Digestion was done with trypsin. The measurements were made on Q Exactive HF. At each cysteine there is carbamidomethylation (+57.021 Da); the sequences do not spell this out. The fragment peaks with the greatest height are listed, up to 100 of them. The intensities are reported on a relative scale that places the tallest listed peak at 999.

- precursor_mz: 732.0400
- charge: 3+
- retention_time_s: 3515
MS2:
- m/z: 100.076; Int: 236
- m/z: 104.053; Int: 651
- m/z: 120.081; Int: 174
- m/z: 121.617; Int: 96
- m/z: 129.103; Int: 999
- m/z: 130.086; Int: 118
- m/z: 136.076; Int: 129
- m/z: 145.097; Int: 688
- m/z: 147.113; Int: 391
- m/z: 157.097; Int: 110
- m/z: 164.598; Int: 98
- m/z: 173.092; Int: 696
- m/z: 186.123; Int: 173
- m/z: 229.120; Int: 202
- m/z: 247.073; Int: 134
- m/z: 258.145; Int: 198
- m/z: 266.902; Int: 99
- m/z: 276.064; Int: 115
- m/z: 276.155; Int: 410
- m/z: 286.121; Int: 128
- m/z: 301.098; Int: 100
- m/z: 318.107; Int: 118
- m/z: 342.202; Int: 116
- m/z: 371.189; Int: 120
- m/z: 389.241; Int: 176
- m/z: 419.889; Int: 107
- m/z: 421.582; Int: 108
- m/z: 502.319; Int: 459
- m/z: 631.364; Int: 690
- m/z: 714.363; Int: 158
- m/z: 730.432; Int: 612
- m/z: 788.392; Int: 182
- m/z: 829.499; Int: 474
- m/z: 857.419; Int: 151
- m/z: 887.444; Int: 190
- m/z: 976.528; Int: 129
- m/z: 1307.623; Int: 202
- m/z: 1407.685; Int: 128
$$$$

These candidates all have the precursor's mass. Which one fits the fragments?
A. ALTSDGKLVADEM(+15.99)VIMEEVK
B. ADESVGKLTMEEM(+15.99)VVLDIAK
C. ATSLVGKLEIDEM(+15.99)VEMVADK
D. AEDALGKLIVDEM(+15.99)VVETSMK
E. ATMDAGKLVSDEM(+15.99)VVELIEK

Option E.

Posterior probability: 99%
Interpreted peaks:
m/z 104.053: imm(M)
m/z 129.103: y1-H2O
m/z 130.086: y1-NH3
m/z 145.097: a2
m/z 147.113: y1
m/z 173.092: b2
m/z 186.123: internal GK
m/z 247.073: internal MD
m/z 258.145: y2-H2O
m/z 276.155: y2
m/z 286.121: b3-H2O
m/z 342.202: internal VEL
m/z 389.241: y3
m/z 502.319: y4
m/z 631.364: y5
m/z 730.432: y6
m/z 788.392: b8
m/z 829.499: y7
m/z 976.528: y8
m/z 1307.623: y11